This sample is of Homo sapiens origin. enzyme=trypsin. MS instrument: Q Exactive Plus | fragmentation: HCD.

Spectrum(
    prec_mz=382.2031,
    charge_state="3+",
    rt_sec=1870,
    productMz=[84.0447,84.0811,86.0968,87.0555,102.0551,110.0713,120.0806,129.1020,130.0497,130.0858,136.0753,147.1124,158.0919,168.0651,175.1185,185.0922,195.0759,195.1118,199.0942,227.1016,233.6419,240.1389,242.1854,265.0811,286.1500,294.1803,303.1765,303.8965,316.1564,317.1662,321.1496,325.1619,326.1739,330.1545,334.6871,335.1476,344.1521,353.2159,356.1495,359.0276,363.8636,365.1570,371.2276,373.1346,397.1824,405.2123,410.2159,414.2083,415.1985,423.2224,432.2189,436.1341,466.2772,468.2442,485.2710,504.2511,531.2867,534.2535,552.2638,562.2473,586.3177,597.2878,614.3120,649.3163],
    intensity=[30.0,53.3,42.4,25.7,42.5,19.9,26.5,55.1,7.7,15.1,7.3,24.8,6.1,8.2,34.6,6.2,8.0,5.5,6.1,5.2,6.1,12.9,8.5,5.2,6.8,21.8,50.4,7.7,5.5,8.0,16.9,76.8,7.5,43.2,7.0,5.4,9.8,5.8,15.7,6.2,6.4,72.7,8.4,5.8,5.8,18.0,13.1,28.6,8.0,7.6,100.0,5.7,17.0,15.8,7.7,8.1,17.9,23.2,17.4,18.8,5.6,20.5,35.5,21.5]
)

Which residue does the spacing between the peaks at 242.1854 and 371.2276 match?
The separation is 129.0422, consistent with glutamate (E) at residue mass 129.0426.

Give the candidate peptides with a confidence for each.
KLENEVEQR (confident)

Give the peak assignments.
imm E-H2O at 84.0447; imm K-NH3 at 84.0811; imm L/I at 86.0968; imm N at 87.0555; imm E at 102.0551; y1-NH3 at 158.0919; y1 at 175.1185; b2 at 242.1854; y2-NH3 at 286.1500; y2 at 303.1765; b3-H2O at 353.2159; b3 at 371.2276; int. ENE at 373.1346; y3-H2O at 414.2083; y3 at 432.2189; b4-NH3 at 468.2442; b4 at 485.2710; y4 at 531.2867; a5 at 586.3177; b5-NH3 at 597.2878; b5 at 614.3120

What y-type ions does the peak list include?
y1, y2, y3 and y4.

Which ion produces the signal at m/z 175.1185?
Identity of m/z 175.1185: y1 - the last residue (R), charge 1+.

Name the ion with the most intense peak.
m/z 432.2189, ion y3, the last 3 residues (EQR), charge 1+.